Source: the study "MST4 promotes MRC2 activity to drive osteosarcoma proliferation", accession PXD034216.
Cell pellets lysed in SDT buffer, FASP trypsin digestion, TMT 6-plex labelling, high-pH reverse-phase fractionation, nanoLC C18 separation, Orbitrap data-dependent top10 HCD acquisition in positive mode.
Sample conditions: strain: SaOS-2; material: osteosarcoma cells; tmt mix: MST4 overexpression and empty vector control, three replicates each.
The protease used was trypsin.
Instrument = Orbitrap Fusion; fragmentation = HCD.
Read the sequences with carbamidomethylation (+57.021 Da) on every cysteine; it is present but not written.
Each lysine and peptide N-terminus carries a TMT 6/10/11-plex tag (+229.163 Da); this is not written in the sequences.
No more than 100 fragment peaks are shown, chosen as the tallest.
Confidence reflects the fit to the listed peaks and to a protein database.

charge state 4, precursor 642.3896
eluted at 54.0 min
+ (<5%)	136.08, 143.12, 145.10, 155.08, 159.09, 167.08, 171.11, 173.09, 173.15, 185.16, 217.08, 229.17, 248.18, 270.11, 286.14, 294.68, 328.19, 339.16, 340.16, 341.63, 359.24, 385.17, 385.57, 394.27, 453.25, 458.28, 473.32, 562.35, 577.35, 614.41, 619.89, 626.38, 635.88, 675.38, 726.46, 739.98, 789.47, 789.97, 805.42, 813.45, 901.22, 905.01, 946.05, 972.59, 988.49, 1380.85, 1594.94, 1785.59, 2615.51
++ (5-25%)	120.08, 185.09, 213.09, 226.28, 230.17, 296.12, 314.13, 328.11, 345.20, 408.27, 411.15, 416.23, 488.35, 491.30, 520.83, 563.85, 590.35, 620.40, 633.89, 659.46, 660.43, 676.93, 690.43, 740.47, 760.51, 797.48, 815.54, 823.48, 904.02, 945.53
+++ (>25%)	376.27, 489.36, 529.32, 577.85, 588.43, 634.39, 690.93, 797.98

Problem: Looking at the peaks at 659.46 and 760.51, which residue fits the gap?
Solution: Observed difference: 101.05. Matching residue: threonine (T). Residue mass: 101.05.

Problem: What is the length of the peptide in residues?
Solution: A total of 17 residues.

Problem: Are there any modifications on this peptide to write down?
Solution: No modifications to list.

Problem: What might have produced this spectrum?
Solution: DIKPQNLLVDPDTAVLK 0.99

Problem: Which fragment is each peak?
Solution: 143.12 is internal AV-CO, 145.10 is internal TA-CO, 155.08 is internal TA-H2O, 171.11 is internal AV, 173.09 is internal TA, 185.09 is internal DP-CO, 213.09 is internal DP, 217.08 is internal DT, 230.17 is intact tag, 296.12 is internal PDT-H2O, 314.13 is internal PDT, 328.11 is internal DPD, 328.19 is internal LVD, 340.16 is internal PQN, 345.20 is b1, 359.24 is y1-NH3, 376.27 is y1, 408.27 is b3²⁺, 453.25 is internal PQNL, 458.28 is b2, 489.36 is y2, 520.83 is b5²⁺, 577.85 is b6²⁺, 634.39 is b7²⁺, 659.46 is y4, 690.93 is b8²⁺, 740.47 is b9²⁺, 760.51 is y5, 789.47 is b10-NH3²⁺, 789.97 is b10-NH3²⁺ 13C, 797.98 is b10²⁺, 815.54 is b3, 904.02 is b12²⁺, 945.53 is b13-H2O²⁺, 972.59 is y7, 1380.85 is b8, 1594.94 is b10